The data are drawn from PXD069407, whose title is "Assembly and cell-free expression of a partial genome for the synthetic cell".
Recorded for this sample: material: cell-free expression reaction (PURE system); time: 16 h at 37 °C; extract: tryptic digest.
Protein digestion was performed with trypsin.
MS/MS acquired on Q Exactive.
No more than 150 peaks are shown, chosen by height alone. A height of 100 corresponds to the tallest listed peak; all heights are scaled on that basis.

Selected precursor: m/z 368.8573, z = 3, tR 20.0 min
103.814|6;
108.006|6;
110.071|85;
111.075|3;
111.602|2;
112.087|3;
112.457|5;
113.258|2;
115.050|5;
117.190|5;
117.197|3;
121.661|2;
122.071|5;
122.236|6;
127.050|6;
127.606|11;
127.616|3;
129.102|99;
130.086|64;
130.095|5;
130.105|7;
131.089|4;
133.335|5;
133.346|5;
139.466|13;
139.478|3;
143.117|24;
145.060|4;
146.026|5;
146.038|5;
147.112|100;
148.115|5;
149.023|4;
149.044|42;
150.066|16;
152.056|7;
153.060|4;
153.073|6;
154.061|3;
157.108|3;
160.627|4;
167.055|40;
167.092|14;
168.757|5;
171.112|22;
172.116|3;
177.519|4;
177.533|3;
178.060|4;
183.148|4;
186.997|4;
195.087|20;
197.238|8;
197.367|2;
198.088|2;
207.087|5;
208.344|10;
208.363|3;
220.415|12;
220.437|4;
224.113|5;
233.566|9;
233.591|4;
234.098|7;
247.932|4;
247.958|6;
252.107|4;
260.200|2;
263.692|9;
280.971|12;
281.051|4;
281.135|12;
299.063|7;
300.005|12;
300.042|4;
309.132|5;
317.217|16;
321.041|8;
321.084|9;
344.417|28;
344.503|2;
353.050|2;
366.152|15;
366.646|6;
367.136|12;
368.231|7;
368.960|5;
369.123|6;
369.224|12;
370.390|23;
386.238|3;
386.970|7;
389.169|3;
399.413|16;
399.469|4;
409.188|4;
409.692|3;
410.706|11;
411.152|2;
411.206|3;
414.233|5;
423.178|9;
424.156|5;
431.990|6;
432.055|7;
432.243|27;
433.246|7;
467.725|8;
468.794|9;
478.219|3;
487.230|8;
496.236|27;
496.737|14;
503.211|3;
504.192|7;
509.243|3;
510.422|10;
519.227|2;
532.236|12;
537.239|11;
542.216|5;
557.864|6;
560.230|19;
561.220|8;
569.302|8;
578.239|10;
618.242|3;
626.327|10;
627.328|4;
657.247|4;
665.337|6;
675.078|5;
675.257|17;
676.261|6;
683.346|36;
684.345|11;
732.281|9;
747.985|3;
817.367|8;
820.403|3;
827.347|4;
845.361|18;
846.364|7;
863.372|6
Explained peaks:
147.112	y1+
317.217	y3+
432.243	y4+
569.302	y5+
626.327	y6+
683.346	y7+
820.403	y8+
410.706	y8++
467.725	y10++
496.236	y11++
171.112	b2+
845.361	b10+
129.102	y1-H2O+
130.086	y1-NH3+
414.233	y4-H2O+
827.347	b10-H2O+
143.117	a2+
817.367	a10+
252.107	internal-GGH
309.132	internal-GGGH
367.136	internal-GGHN[Deamidated]
389.169	internal-HGGH
110.071	imm H
111.075	imm H isotope
130.105	y1-H2O+ isotope
131.089	y1-NH3+ isotope
148.115	y1+ isotope
172.116	b2+ isotope
411.206	y8++ isotope
433.246	y4+ isotope
496.737	y11++ isotope
627.328	y6+ isotope
684.345	y7+ isotope
846.364	b10+ isotope
Assignment: LGGGHGGHN[Deamidated]GLK
Probability: 0.99
Alternative assignments: none
Modified residues: deamidation on N9
Molecular formula: C46H73N17O15
Precursor mass error: +2.6 ppm
Matched intensity: 45%
Backbone bonds with an ion: 10 of 11
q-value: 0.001
Measured neutral mass: 1103.550 Da
Order not fixed by the main ion series: none